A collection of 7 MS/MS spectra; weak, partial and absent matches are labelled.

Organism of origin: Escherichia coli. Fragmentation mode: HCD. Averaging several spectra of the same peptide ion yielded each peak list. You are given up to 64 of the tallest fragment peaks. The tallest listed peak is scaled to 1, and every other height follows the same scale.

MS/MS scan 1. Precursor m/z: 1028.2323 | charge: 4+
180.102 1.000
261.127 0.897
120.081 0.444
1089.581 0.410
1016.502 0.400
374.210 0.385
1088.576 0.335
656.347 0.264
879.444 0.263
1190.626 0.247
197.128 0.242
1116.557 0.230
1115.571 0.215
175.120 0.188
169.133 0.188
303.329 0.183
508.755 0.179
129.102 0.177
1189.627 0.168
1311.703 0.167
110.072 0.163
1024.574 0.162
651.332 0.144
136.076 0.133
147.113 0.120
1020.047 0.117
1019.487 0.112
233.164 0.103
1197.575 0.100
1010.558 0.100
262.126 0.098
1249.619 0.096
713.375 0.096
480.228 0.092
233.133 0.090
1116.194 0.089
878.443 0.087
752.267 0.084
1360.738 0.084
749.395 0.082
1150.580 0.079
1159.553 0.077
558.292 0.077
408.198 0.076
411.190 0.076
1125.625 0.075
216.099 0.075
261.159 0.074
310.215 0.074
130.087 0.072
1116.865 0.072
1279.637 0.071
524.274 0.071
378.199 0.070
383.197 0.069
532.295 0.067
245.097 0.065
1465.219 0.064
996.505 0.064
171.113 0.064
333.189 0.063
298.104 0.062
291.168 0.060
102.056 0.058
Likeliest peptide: IM(+15.99)LFNETSDDFEFNADRYLFAENPVVHLDTATSGSK
Posterior probability: 90%
Identified fragments:
147.113	y1
291.168	y3
378.199	y4
651.332	y7
879.444	y9
1016.502	y10
508.755	y10^2
1115.571	y11
558.292	y11^2
1311.703	y13
656.347	y13^2
713.375	y14^2
1116.194	y30^3
261.127	b2
374.210	b3
129.102	y1-H2O
130.087	y1-NH3
878.443	y17-NH3^2
197.128	b2-CH4SO
310.215	b3-CH4SO
233.133	a2
233.164	int. LF-CO
261.159	int. LF
408.198	int. M(+15.99)LF
102.056	imm. E
110.072	imm. H
120.081	imm. F
136.076	imm. Y
262.126	b2 M+1
1116.557	y11 M+1

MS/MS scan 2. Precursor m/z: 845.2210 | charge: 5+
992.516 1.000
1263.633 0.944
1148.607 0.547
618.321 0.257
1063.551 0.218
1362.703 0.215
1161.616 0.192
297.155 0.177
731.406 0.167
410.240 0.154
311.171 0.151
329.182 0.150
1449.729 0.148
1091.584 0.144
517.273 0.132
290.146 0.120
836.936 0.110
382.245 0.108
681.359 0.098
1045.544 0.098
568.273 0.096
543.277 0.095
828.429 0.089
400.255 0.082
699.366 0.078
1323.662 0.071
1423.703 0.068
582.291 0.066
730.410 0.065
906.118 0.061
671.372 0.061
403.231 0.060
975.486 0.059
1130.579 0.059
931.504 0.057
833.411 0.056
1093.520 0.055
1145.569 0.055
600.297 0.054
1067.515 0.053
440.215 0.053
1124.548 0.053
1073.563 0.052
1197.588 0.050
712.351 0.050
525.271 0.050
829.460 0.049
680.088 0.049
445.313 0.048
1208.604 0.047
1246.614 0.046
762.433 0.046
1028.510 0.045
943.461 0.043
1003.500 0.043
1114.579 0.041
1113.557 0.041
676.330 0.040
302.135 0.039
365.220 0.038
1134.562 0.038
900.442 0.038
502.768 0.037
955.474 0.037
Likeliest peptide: IGSFEAALLAYVDRDHAPLM(+15.99)QEINQTGGYNDEIEGKLK
Posterior probability: 60%
Identified fragments:
445.313	y4
931.504	y8
311.171	y8^3
1045.544	y9
1208.604	y10
1423.703	y13
712.351	y13^2
833.411	y15^2
906.118	y24^3
676.330	b7
1028.510	y9-NH3
955.474	b18-NH3^2

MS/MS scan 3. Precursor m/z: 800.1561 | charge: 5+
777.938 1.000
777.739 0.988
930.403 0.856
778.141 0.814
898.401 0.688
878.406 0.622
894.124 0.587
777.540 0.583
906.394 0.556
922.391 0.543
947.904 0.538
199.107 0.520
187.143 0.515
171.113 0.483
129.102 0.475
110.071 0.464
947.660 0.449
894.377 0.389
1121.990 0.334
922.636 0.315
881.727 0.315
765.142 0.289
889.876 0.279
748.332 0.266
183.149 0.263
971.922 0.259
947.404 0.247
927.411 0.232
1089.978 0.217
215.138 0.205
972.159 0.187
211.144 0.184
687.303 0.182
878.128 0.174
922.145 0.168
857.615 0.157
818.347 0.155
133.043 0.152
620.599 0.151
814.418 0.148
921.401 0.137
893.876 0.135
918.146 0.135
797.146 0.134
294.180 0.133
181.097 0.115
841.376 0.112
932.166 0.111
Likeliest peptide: IPTLEEC(+57.02)DVC(+57.02)HGSGAKPGTQPQTC(+57.02)PTC(+57.02)HGSGQVQM(+15.99)R
Posterior probability: 60%
Identified fragments:
878.406	y8
687.303	y12^2
930.403	y16^2
620.599	y16^3
1121.990	y20^2
748.332	y20^3
881.727	y25^3
927.411	y26^3
777.540	y35^5
211.144	b2
814.418	y8-CH4SO
898.401	y16-CH4SO^2
921.401	y16-H2O^2
1089.978	y20-CH4SO^2
294.180	b3-H2O
183.149	a2
110.071	imm. H
133.043	imm. C(cam)
777.739	y35^5 M+1
777.938	y35^5 M+2
778.141	y35^5 M+3

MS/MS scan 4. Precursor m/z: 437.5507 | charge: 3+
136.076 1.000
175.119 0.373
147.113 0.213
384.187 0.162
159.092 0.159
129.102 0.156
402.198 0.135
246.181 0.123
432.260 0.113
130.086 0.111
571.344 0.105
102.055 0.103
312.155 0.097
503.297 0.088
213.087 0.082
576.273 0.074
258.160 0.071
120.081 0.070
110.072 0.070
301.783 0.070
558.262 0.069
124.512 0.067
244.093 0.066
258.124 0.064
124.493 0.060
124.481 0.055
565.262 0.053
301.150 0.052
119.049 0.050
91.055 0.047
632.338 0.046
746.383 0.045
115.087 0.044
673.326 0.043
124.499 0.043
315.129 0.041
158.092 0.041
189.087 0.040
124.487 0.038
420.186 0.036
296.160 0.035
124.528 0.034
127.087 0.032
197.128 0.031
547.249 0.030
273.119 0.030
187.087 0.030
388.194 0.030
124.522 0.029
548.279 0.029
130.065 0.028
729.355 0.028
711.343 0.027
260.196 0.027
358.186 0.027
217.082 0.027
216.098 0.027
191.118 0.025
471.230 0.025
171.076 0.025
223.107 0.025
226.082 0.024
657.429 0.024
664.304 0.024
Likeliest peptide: KGDTYNEAWVK
Posterior probability: 99%
Identified fragments:
147.113	y1
246.181	y2
432.260	y3
503.297	y4
632.338	y5
746.383	y6
301.150	b3
402.198	b4
565.262	b5
129.102	y1-H2O
130.086	y1-NH3
729.355	y6-NH3
384.187	b4-H2O
547.249	b5-H2O
189.087	int. DT-CO
216.098	int. NE-CO
217.082	int. DT
226.082	int. NE-H2O
244.093	int. NE
258.124	int. AW
315.129	int. NEA
102.055	imm. E
136.076	imm. Y
159.092	imm. W

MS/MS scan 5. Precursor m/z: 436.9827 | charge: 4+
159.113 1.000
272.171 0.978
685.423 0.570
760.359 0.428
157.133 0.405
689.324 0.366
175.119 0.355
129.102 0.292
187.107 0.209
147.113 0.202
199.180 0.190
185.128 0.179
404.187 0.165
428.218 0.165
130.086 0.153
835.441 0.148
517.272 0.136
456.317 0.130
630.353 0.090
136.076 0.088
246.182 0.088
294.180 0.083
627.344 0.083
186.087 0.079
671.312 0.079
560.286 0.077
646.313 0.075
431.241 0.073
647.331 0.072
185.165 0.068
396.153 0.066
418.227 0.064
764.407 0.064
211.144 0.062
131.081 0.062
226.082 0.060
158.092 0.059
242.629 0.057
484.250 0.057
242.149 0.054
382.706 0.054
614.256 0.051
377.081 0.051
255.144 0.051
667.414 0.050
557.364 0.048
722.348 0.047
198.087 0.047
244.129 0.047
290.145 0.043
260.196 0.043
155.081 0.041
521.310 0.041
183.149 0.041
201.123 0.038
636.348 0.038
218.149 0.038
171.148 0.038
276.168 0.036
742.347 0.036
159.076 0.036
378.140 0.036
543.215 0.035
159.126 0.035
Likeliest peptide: IVAHGSAQALQANPDPR
Posterior probability: 90%
Identified fragments:
175.119	y1
272.171	y2
484.250	y4
242.629	y4^2
636.348	b7
764.407	b8
382.706	b8^2
835.441	b9
418.227	b9^2
158.092	y1-NH3
255.144	y2-NH3
185.165	a2

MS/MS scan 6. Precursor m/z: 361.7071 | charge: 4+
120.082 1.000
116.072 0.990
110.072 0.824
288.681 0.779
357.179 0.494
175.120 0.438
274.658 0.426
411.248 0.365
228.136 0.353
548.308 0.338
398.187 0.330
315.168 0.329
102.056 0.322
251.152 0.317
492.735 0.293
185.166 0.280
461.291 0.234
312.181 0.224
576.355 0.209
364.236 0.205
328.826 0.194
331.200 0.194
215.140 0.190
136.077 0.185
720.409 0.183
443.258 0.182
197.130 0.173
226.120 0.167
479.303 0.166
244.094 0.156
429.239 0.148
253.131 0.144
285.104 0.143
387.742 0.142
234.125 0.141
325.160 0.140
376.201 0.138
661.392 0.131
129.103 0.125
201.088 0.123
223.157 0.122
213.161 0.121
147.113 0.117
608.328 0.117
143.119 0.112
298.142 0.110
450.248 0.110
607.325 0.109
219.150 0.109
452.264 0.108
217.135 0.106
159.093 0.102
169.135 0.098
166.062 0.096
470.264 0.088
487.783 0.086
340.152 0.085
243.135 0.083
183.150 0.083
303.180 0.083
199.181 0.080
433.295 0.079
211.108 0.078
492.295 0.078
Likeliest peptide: INELAELLHVHR
Posterior probability: 99%
Identified fragments:
175.120	y1
312.181	y2
411.248	y3
548.308	y4
274.658	y4^2
661.392	y5
331.200	y5^2
387.742	y6^2
452.264	y7^2
487.783	y8^2
228.136	b2
357.179	b3
470.264	b4
443.258	y7-H2O^2
211.108	b2-NH3
340.152	b3-NH3
364.236	int. LLH
102.056	imm. E
110.072	imm. H

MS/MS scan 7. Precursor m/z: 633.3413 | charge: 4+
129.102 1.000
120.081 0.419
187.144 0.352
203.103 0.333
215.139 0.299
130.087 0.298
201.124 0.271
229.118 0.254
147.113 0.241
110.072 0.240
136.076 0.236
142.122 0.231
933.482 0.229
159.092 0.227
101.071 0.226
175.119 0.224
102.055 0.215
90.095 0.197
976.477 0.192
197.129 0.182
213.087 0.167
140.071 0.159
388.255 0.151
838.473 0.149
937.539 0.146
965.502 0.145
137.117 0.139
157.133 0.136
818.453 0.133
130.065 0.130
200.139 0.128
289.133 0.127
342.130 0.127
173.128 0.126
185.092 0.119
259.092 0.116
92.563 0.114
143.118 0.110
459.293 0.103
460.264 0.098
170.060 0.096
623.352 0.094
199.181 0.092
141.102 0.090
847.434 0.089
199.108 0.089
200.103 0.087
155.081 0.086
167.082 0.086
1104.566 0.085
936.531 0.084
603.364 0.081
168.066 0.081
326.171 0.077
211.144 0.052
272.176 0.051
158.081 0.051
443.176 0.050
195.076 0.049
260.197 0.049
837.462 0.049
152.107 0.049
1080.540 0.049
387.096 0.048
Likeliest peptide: ITEETLAKLQDLAKEC(+57.02)DLAGAIK
Posterior probability: 90%
Identified fragments:
147.113	y1
260.197	y2
388.255	y4
459.293	y5
847.434	y8
976.477	y9
1104.566	y10
215.139	b2
129.102	y1-H2O
130.087	y1-NH3
197.129	b2-H2O
326.171	b3-H2O
187.144	a2
200.103	int. AGA
101.071	imm. Q
102.055	imm. E